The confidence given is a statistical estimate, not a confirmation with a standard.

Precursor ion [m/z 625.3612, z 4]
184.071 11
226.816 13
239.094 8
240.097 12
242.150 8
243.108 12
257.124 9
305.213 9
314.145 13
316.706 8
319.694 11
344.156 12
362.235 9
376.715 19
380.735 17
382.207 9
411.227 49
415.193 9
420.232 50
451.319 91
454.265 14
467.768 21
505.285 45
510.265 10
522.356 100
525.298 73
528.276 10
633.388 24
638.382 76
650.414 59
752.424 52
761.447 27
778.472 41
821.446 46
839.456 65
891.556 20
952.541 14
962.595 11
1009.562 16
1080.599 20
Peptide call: [+304.2071]-GYINSLGALTGGQALQQAK[+304.2071] (0.99)
Calculated monoisotopic mass: 2497.4150 Da; Error: +0.3 ppm; Intensity explained: 72%; Bonds covered: 14 of 18; Order not fixed by the main ion series: L9-Q13
Interpreted peaks: 451.319 is y1, 522.356 is y2, 650.414 is y3, 778.472 is y4, 891.556 is y5, 962.595 is y6, 362.235 is b1, 525.298 is b2, 638.382 is b3, 752.424 is b4, 839.456 is b5, 952.541 is b6, 1009.562 is b7, 1080.599 is b8, 633.388 is y3-NH3, 761.447 is y4-NH3, 821.446 is b5-H2O, 242.150 is internal LQ, 243.108 is internal GGQ, 257.124 is internal QQ, 314.145 is internal GGQA, 344.156 is internal TGGQ, 305.213 is intact tag

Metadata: Cleaved with trypsin. These spectra were measured on Orbitrap Fusion Lumos.